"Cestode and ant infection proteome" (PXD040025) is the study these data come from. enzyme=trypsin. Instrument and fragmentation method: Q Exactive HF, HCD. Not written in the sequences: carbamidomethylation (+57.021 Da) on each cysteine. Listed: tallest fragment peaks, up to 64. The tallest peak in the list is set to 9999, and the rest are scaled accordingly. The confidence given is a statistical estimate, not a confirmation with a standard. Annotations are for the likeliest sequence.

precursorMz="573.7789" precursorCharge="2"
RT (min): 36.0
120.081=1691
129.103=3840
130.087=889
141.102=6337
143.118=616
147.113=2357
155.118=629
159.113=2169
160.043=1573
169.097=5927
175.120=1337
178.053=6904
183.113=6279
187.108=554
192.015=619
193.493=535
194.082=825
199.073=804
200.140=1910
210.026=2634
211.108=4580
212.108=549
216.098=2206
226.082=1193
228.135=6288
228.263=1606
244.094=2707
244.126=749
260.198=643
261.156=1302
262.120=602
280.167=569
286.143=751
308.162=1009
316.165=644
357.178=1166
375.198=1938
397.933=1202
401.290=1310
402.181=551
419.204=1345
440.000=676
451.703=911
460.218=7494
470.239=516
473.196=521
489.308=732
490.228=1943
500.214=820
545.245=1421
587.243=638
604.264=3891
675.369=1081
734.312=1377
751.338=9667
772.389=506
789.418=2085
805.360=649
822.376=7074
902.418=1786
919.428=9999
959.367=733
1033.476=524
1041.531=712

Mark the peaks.
147.113	y1
261.156	y2
375.198	y3
490.228	y4
604.264	y5
751.338	y6
822.376	y7
919.428	y8
460.218	y8(2+)
1033.476	y9
228.135	b2
129.103	y1-18
130.087	y1-17
473.196	y4-17
587.243	y5-17
734.312	y6-17
451.703	y8-17(2+)
211.108	b2-17
308.162	b3-17
200.140	a2
141.102	int(PA-28)
169.097	int(PA)
262.120	int(FN)
316.165	int(PAF)
120.081	F immonium

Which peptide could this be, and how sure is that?
1) LNPAFNDNNK | 0.99

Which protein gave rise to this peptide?
Glycogen debranching enzyme (LOC112459369, A0A6J1QAB0, Temnothorax curvispinosus), residues 228 to 237.